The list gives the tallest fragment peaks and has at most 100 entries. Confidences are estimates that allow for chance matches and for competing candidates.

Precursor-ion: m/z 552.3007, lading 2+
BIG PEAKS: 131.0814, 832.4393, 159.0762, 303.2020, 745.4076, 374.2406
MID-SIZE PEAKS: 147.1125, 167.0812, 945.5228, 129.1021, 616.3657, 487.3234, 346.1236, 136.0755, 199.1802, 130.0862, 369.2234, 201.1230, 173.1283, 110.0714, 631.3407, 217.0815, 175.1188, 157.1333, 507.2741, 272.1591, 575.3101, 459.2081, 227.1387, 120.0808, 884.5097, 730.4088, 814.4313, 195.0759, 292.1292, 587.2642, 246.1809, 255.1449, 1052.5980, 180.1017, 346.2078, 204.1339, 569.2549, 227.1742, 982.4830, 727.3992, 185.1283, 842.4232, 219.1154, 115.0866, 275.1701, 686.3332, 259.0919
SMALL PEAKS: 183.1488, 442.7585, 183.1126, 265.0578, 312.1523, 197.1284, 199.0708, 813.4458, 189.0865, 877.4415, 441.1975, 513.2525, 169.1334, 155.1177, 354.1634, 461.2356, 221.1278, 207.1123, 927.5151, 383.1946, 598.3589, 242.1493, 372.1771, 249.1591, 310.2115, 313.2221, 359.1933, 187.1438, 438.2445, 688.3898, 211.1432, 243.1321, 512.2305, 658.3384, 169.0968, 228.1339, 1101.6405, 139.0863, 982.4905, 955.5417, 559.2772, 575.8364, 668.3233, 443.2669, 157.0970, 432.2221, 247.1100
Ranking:
- SALSEELAGVK - 0.99
Mods: none
Formula: C47H82N12O18
Calculated mass: 1102.5870 Da
Error: -0.1 ppm
Explained intensity: 63%
Bonds covered: 9 of 10
Protein: Rho-associated protein kinase let-502 (LOC118273703, A0A9R0DTQ2)
Residues whose order the peaks leave open: S1-A2
Interpreted peaks: 129.10 -> y1-H2O | 130.09 -> y1-NH3 | 131.08 -> a2 | 147.11 -> y1 | 157.10 -> internal GV | 157.13 -> internal AL-CO | 159.08 -> b2 | 173.13 -> internal LS-CO | 183.11 -> internal LS-H2O | 185.13 -> internal AL | 189.09 -> internal SE-CO | 199.07 -> internal SE-H2O | 201.12 -> internal LS | 217.08 -> internal SE | 228.13 -> internal AGV | 242.15 -> internal LAG | 243.13 -> internal EL | 246.18 -> y2 | 259.09 -> internal EE | 272.16 -> b3 | 303.20 -> y3 | 346.12 -> internal SEE | 354.16 -> internal EEL-H2O | 359.19 -> b4 | 372.18 -> internal EEL | 374.24 -> y4 | 459.21 -> internal LSEE | 487.32 -> y5 | 598.36 -> y6-H2O | 616.37 -> y6 | 727.40 -> y7-H2O | 745.41 -> y7 | 814.43 -> y8-H2O | 832.44 -> y8 | 927.52 -> y9-H2O | 945.52 -> y9

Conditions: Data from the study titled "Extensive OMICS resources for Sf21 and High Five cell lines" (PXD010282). Organisms in this study: Spodoptera frugiperda and Trichoplusia ni. Proteins were subjected to digestion with trypsin. Fragment m/z values are singly charged equivalents where a charge could be assigned, and as recorded otherwise.